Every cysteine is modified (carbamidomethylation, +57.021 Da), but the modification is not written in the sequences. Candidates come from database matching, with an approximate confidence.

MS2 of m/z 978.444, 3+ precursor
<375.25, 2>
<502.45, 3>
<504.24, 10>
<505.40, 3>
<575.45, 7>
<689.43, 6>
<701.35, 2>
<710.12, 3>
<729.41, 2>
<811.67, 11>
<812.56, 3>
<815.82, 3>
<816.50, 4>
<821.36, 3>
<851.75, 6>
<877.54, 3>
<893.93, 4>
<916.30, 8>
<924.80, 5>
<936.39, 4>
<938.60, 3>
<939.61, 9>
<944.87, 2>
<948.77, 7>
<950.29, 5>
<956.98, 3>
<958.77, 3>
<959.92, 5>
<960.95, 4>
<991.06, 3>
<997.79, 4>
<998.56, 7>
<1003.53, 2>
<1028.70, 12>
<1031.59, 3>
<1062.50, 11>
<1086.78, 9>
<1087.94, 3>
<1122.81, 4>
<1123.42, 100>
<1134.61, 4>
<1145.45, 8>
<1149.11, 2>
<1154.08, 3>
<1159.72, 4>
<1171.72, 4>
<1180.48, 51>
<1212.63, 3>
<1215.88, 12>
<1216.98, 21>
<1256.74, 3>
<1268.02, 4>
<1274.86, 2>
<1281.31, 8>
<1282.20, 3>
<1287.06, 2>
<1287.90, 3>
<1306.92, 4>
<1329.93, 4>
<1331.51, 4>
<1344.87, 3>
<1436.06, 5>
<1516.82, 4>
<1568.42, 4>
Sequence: unknown
Observed mass: 2932.310 Da

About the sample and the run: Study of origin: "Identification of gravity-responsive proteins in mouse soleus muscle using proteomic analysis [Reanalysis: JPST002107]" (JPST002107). Taxon: Mus musculus. Peptides were produced with trypsin as the protease. For these measurements the instrument was LTQ Orbitrap Elite and fragmentation was done by CID. Low-resolution MS/MS; allow 0.5 m/z on fragment masses.